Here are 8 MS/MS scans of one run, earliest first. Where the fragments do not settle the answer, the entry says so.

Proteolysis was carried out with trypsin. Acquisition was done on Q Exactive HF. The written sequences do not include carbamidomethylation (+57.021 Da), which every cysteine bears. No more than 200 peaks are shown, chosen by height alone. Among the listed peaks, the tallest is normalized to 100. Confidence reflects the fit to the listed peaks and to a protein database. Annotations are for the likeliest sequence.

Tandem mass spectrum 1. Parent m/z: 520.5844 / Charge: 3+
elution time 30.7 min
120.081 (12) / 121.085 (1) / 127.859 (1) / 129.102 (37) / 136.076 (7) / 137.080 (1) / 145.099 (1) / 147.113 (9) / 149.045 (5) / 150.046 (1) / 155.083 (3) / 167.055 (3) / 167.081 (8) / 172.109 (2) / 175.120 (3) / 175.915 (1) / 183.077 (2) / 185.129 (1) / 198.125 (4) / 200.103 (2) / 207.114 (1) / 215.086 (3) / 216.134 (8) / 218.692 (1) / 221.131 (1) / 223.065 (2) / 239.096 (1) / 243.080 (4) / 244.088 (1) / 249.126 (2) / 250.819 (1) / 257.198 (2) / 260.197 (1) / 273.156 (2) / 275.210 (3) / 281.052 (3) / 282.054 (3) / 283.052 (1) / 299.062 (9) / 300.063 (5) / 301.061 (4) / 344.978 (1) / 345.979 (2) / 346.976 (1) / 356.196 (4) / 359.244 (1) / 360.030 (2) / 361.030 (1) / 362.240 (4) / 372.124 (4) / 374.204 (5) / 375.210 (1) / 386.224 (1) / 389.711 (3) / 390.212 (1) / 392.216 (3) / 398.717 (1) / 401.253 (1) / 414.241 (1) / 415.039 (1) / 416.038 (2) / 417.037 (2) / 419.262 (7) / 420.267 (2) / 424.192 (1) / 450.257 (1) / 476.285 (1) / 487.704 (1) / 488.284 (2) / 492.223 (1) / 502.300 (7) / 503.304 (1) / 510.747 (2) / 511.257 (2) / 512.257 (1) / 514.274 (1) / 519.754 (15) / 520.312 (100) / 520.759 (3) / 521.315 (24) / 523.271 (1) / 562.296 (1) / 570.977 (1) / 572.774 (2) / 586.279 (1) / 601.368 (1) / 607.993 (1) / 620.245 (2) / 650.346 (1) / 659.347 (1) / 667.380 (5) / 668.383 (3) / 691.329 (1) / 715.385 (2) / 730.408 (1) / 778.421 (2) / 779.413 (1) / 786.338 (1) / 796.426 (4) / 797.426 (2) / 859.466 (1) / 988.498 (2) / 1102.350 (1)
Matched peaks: no ion series assigned
First choice: not identified

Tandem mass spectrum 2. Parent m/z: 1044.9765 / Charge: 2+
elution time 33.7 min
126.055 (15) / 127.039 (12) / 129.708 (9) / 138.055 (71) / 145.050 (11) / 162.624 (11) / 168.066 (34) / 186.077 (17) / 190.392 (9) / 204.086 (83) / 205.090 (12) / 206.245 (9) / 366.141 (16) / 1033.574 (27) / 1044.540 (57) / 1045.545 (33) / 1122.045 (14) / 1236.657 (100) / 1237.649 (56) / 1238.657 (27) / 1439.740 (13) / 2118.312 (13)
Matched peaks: no ion series assigned
First choice: none found

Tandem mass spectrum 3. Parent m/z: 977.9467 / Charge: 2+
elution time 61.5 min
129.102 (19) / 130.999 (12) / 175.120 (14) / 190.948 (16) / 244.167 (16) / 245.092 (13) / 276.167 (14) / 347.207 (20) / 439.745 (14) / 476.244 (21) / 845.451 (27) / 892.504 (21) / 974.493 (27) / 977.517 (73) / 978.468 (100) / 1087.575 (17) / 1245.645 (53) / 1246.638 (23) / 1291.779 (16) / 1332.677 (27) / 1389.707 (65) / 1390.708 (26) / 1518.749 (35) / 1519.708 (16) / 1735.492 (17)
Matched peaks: 175.120 = y1 +R, 276.167 = y2 +T, 347.207 = y3 +A, 476.244 = y4 +E, 845.451 = y7 +QQL, 974.493 = y8 +E, 1087.575 = y9 +L, 1245.645 = y11 +GT, 1332.677 = y12 +S, 1389.707 = y13 +G, 1518.749 = y14 +E, 1246.638 = y11 isotope, 1390.708 = y13 isotope
First choice: SAMM[+15.9949]EGSGTLEQQLEATR, probability 70% / SAM[+15.9949]MEGSGTLEQQLEATR, probability 25%
The site of the modification is ambiguous.

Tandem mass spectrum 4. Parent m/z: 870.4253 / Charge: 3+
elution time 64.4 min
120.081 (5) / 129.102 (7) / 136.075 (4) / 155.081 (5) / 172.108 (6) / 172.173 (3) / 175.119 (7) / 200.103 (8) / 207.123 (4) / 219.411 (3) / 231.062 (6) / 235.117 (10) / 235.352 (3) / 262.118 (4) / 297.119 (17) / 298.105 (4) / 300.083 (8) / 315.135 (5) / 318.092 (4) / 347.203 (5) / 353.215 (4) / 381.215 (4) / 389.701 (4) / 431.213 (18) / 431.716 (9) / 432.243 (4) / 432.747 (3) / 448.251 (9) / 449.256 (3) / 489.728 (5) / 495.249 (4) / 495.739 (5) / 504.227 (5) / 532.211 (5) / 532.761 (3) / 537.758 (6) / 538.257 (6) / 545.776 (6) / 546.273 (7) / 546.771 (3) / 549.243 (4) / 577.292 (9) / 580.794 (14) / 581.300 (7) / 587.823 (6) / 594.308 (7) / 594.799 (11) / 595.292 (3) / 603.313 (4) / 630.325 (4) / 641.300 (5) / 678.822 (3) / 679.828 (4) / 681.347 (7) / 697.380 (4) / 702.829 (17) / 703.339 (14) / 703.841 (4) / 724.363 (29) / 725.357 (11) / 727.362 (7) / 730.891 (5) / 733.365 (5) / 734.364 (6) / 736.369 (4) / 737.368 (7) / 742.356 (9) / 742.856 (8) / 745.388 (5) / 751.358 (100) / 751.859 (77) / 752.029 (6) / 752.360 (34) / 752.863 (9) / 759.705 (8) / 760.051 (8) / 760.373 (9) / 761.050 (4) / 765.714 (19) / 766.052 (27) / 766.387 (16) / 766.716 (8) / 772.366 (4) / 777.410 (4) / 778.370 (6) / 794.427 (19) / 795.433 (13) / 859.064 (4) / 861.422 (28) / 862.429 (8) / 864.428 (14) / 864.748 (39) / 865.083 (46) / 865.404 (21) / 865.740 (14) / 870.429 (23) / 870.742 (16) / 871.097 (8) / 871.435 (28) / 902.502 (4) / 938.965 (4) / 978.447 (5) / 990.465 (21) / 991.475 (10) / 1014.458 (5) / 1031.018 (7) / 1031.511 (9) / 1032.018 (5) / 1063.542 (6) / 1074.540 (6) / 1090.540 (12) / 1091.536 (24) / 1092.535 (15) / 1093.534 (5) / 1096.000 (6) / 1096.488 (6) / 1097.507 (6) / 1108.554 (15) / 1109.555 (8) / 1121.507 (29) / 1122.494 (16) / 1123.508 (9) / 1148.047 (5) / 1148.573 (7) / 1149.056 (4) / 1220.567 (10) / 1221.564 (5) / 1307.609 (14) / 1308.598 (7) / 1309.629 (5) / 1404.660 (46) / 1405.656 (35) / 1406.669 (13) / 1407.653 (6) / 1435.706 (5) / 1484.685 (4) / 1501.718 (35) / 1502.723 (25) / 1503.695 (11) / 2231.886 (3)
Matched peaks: 175.119 = y1 +R, 347.203 = y3 +AT, 448.251 = y4 +T, 577.292 = y5 +E, 724.363 = y6 +F, 861.422 = y7 +H, 431.213 = y7²⁺, 990.465 = y8 +E, 495.739 = y8²⁺, 1121.507 = y9 +M, 1220.567 = y10 +V, 1307.609 = y11 +S, 1404.660 = y12 +P, 702.829 = y12²⁺, 1501.718 = y13 +P, 751.358 = y13²⁺, 1031.018 = y18²⁺, 765.714 = y20³⁺ +PH, 200.103 = b2 +QA, 315.135 = b3 +D, 549.243 = b5 +PH, 734.364 = b7 +GK, 1108.554 = b10 +FNL, 603.313 = b11²⁺ +P, 1484.685 = y13-NH3, 742.356 = y13-H2O²⁺, 297.119 = b3-H2O, 298.105 = b3-NH3, 532.211 = b5-NH3, 978.447 = b9-NH3, 489.728 = b9-NH3²⁺, 1090.540 = b10-H2O, 1091.536 = b10-NH3, 545.776 = b10-H2O²⁺, 546.273 = b10-NH3²⁺, 594.308 = b11-H2O²⁺, 594.799 = b11-NH3²⁺, 736.369 = b14-NH3²⁺, 172.108 = a2, 864.428 = parent-H2O³⁺, 864.748 = parent-NH3³⁺, 870.429 = parent³⁺, 207.123 = int(PH-CO), 235.117 = int(PH), 262.118 = int(FN), 381.215 = int(PPSV), 641.300 = int(PPSVME), 681.347 = int(PHGKFN), 120.081 = immonium F, 431.716 = y7²⁺ isotope, 449.256 = y4 isotope, 546.771 = b10-NH3²⁺ isotope, 742.856 = y13-H2O²⁺ isotope, 751.859 = y13²⁺ isotope, 752.360 = y13²⁺ 2nd isotope, 752.863 = y13²⁺ 3rd isotope, 766.052 = y20³⁺ isotope, 766.387 = y20³⁺ 2nd isotope, 766.716 = y20³⁺ 3rd isotope, 862.429 = y7 isotope, 865.083 = parent-NH3³⁺ isotope, 991.475 = y8 isotope, 1031.511 = y18²⁺ isotope, 1032.018 = y18²⁺ 2nd isotope, 1092.535 = b10-NH3 isotope, 1093.534 = b10-NH3 2nd isotope, 1109.555 = b10 isotope, 1221.564 = y10 isotope, 1405.656 = y12 isotope, 1406.669 = y12 2nd isotope, 1502.723 = y13 isotope
First choice: QADPHGKFNLPPSVMEHFETATR, probability 99%
Elemental formula: C115H173N33O35S
Calculated mass: 2608.2493 Da
Precursor error: +1.8 ppm
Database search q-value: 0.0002

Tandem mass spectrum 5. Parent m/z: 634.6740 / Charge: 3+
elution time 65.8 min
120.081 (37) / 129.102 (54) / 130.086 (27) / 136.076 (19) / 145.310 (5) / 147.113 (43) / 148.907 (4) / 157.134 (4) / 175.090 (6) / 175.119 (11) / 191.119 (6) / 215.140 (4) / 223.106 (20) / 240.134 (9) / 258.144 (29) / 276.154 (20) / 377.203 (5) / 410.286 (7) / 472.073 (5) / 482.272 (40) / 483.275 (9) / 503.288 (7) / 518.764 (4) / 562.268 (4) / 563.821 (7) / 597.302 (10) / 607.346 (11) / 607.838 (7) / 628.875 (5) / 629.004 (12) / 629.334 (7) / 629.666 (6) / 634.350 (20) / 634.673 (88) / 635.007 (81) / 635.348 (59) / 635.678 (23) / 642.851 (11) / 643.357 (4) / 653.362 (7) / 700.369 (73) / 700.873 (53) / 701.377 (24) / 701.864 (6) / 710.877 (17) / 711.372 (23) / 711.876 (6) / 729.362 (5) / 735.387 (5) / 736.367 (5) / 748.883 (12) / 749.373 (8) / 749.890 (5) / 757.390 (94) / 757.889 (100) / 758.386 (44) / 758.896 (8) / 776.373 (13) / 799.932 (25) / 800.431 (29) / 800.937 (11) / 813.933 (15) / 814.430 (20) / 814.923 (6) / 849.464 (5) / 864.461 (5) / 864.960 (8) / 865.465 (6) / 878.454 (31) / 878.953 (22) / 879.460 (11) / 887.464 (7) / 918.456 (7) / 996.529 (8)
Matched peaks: no ion series assigned
First choice: unassigned

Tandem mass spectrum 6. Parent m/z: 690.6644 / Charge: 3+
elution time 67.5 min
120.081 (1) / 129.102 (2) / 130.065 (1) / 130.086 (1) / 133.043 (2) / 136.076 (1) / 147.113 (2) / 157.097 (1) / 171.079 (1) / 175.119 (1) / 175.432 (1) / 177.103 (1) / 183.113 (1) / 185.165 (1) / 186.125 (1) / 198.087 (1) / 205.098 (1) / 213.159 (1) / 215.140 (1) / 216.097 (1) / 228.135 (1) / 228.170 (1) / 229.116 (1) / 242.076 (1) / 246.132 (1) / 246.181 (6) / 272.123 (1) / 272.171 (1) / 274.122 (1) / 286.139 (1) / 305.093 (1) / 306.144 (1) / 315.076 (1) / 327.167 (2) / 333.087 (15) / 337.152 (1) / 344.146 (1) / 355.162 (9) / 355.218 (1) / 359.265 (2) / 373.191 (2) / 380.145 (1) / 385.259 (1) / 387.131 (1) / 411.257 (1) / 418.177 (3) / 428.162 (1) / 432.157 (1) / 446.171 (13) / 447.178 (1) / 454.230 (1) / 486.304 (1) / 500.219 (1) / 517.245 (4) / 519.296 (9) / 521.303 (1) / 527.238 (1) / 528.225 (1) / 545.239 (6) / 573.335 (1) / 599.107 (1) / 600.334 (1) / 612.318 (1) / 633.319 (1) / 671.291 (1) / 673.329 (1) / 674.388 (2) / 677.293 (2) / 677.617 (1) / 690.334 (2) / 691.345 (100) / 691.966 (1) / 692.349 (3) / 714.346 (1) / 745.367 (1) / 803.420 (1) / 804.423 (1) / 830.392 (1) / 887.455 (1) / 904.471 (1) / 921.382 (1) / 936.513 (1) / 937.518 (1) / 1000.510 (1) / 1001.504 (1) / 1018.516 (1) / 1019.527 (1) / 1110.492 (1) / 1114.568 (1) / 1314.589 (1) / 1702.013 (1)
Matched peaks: 175.119 = y1 +R, 272.171 = y2 +P, 385.259 = y3 +I, 573.335 = y5 +TS, 674.388 = y6 +T, 803.420 = y7 +E, 904.471 = y8 +T, 1018.516 = y9 +N, 205.098 = b2 +GF, 306.144 = b3 +T, 228.135 = y4-NH3²⁺, 887.455 = y8-NH3, 1000.510 = y9-H2O, 1114.568 = y10-NH3, 921.382 = b9-H2O, 177.103 = a2, 120.081 = immonium F, 133.043 = immonium C(cam), 804.423 = y7 isotope, 1001.504 = y9-H2O isotope, 1019.527 = y9 isotope
First choice: GFTCSTGEVLNTETTSIPR, probability 90%
Elemental formula: C86H140N24O33S
Calculated mass: 2068.9735 Da
Precursor error: -1.0 ppm
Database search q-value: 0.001

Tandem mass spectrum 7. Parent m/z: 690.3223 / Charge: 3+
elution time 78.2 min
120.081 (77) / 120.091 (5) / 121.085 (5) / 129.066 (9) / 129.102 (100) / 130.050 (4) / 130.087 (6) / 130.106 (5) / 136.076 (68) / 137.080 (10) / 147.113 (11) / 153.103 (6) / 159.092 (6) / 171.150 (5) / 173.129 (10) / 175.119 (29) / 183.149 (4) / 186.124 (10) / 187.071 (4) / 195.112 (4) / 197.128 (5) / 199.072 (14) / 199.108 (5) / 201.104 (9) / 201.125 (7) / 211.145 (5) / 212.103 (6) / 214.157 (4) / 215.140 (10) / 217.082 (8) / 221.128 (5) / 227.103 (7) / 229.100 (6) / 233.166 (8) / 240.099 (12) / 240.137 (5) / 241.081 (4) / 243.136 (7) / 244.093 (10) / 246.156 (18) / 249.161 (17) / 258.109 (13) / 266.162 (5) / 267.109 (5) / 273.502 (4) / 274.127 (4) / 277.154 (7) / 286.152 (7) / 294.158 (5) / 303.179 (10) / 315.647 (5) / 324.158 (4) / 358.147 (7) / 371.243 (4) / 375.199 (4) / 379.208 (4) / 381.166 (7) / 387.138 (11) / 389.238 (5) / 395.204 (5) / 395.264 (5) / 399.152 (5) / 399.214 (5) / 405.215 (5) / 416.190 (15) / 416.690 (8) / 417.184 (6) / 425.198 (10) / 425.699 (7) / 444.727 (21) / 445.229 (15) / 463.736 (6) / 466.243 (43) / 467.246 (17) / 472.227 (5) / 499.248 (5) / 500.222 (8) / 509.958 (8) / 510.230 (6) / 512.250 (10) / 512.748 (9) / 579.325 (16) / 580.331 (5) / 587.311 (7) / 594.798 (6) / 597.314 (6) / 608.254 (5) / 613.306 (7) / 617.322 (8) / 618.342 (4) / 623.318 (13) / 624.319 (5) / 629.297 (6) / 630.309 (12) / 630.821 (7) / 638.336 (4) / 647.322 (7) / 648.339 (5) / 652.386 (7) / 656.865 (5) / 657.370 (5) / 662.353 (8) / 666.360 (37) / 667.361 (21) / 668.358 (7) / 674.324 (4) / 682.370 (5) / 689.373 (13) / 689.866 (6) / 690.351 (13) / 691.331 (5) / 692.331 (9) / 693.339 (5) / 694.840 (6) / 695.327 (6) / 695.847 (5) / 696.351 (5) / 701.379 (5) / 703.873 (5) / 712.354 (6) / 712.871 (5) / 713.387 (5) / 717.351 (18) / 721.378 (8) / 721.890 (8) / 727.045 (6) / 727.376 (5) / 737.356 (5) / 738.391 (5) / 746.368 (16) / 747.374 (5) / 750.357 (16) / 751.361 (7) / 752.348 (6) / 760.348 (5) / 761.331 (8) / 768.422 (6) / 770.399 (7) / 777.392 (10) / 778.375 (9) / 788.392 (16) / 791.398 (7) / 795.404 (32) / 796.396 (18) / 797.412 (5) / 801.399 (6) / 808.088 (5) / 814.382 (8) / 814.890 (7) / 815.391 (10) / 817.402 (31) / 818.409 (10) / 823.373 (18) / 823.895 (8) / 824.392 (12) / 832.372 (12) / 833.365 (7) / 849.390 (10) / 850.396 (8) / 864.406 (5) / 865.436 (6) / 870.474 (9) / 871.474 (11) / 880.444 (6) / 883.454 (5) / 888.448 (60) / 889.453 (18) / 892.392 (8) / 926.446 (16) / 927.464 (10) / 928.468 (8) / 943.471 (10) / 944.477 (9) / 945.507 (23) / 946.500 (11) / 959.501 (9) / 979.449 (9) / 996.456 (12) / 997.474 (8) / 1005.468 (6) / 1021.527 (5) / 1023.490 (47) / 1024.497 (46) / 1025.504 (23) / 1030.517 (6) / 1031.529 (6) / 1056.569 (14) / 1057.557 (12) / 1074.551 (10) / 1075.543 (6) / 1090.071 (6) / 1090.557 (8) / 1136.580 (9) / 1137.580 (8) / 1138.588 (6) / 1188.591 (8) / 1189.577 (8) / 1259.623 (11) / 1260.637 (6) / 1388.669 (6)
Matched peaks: 147.113 = y1 +K, 389.238 = y3 +LE, 662.353 = y5 +CI, 791.398 = y6 +E, 888.448 = y7 +P, 444.727 = y7²⁺, 959.501 = y8 +A, 1030.517 = y9 +A, 277.154 = b2 +YI, 405.215 = b3 +Q, 692.331 = b6 +ATD, 823.373 = b7 +M, 129.102 = y1-H2O, 130.087 = y1-NH3, 674.324 = b6-H2O, 892.392 = b8-H2O, 249.161 = a2, 136.076 = immonium Y, 130.106 = y1-H2O isotope, 137.080 = immonium Y isotope, 445.229 = y7²⁺ isotope, 693.339 = b6 isotope, 889.453 = y7 isotope, 1031.529 = y9 isotope
First choice: YIQATDMSEAAPECILEK, probability 99%
Elemental formula: C88H141N21O32S2
Calculated mass: 2067.9493 Da
Precursor error: -2.0 ppm
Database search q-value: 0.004

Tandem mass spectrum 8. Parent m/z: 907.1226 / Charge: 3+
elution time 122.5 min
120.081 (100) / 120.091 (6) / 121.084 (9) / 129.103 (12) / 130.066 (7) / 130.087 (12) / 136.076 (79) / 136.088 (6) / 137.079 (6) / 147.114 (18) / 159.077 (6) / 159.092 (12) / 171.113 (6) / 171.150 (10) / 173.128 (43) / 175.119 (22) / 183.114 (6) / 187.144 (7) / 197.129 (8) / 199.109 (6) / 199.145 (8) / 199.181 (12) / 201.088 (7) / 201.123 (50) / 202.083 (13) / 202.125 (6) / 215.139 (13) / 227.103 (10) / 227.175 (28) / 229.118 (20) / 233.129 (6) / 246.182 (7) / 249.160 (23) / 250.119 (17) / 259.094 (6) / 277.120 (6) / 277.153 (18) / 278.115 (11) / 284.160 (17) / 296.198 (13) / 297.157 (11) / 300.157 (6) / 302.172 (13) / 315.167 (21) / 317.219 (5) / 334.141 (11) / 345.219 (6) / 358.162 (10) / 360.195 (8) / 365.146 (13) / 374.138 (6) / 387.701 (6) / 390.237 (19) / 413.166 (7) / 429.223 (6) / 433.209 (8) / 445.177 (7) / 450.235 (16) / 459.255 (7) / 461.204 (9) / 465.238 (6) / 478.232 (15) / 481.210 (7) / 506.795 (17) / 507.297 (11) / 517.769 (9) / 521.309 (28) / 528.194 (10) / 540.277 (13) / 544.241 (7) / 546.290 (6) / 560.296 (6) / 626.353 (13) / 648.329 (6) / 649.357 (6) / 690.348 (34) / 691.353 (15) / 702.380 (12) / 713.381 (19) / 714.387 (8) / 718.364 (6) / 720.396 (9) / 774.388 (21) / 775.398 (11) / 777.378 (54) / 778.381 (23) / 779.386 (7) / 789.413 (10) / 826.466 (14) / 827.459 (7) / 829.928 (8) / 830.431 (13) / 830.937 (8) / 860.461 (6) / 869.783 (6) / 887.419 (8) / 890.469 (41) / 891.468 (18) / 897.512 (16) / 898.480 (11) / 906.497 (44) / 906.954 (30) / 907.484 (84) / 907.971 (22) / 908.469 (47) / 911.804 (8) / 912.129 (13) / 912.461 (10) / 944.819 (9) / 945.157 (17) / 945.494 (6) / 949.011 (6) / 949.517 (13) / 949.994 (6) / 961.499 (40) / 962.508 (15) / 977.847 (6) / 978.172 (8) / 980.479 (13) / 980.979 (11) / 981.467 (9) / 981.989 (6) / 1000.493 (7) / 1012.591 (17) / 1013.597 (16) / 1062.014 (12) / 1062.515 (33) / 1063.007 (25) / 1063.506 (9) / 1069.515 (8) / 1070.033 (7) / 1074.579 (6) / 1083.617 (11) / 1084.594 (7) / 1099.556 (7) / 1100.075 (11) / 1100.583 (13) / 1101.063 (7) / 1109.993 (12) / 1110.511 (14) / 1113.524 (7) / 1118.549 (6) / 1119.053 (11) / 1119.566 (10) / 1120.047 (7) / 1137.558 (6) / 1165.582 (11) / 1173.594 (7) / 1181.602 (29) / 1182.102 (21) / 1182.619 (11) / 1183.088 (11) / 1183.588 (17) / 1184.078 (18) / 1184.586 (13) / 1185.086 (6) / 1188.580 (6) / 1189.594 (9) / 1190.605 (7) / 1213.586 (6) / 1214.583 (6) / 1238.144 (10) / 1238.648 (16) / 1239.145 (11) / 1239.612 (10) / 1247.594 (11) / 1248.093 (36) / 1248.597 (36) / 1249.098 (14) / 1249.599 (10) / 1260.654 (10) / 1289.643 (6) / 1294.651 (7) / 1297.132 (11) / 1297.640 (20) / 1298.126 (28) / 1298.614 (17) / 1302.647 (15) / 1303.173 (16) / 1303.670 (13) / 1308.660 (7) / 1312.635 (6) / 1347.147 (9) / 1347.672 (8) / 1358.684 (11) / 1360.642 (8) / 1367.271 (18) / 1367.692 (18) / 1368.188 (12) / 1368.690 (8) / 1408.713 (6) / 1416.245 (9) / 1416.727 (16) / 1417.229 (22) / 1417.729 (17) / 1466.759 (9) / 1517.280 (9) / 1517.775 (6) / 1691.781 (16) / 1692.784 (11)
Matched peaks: 147.114 = y1 +K, 246.182 = y2 +V, 317.219 = y3 +A, 297.157 = y5²⁺ +M[+15.9949]E, 690.348 = y6 +P, 777.378 = y7 +S, 890.469 = y8 +L, 961.499 = y9 +A, 1074.579 = y10 +I, 1189.594 = y11 +D, 1260.654 = y12 +A, 1000.493 = y19²⁺, 302.172 = b3 +TSL, 465.238 = b4 +Y, 649.357 = b6 +LA, 720.396 = b7 +A, 1165.582 = b12, 1312.635 = b13 +F, 129.103 = y1-H2O, 130.087 = y1-NH3, 626.353 = y6-CH4SO, 713.381 = y7-CH4SO, 826.466 = y8-CH4SO, 897.512 = y9-CH4SO, 1062.515 = y21-H2O²⁺, 1119.053 = y22-H2O²⁺, 284.160 = b3-H2O, 702.380 = b7-H2O, 789.413 = b8-H2O, 860.461 = b9-H2O, 1294.651 = b13-H2O, 300.157 = int(ADI), 334.141 = int(FAD), 374.138 = int(PM[+15.9949]E), 390.237 = int(LYL), 445.177 = int(PM[+15.9949]EA), 481.210 = int(FFAD), 544.241 = int(PM[+15.9949]EAV), 120.081 = immonium F, 136.076 = immonium Y, 121.084 = immonium F isotope, 137.079 = immonium Y isotope, 691.353 = y6 isotope, 714.387 = y7-CH4SO isotope, 778.381 = y7 isotope, 779.386 = y7 2nd isotope, 891.468 = y8 isotope, 962.508 = y9 isotope, 1063.007 = y21-H2O²⁺ isotope, 1063.506 = y21-H2O²⁺ 2nd isotope, 1190.605 = y11 isotope
First choice: TSLYLAASASAEFFADIALSPM[+15.9949]EAVK, probability 90%
Elemental formula: C123H191N27O40S
Calculated mass: 2718.3462 Da
Precursor error: -0.1 ppm
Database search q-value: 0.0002